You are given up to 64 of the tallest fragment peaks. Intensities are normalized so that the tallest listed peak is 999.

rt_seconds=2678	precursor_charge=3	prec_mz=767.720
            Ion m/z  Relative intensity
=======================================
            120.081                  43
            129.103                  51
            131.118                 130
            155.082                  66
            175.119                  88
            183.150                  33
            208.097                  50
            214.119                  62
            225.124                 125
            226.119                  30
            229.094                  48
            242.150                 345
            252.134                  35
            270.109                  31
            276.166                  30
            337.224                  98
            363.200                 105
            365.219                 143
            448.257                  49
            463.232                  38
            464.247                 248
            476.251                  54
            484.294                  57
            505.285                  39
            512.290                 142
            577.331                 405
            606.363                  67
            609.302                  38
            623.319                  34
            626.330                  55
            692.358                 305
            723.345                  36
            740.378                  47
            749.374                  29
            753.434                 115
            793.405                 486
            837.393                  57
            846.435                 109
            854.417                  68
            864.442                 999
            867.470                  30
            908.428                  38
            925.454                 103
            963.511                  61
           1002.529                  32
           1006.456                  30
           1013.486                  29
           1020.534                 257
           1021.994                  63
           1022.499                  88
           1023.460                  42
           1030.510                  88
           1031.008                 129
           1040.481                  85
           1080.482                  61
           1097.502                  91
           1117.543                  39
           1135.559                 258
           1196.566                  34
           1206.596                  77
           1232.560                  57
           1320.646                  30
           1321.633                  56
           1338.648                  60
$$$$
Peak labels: y1+ at 175.119; y2+ at 276.166; y3+ at 363.200; y4+ at 464.247; y5+ at 577.331; y6+ at 692.358; y7+ at 793.405; y8+ at 864.442; y9+ at 963.511; y10+ at 1020.534; y11+ at 1135.559; y12+ at 1206.596; y13+ at 1320.646; y20++ at 1030.510; b2+ at 242.150; b6+ at 606.363; b7+ at 753.434; b8+ at 867.470; b13+ at 1338.648; y8-H2O+ at 846.435; y10-H2O+ at 1002.529; y11-H2O+ at 1117.543; y20-NH3++ at 1021.994; b2-NH3+ at 225.124; b5-NH3+ at 476.251; int. PG at 155.082; int. QP at 226.119; int. NN at 229.094; int. PGP at 252.134; int. PGPL at 365.219; int. PGPLF at 512.290; int. PGPLFN at 626.330; immonium F at 120.081; y20-NH3++ M+1 at 1022.499; y20++ M+1 at 1031.008
Candidate: IQPGPLFNNNADGVATDITSTR 99%
Mods: none | Formula: C98H157N29O35 | Calculated mass: 2300.1397 Da | Explained intensity: 77% | Bonds covered: 17 of 21 | Protein's organism: Homo sapiens | Neutral mass: 2300.138 Da

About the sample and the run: The specimen is from Homo sapiens. Spectra were acquired by HCD fragmentation.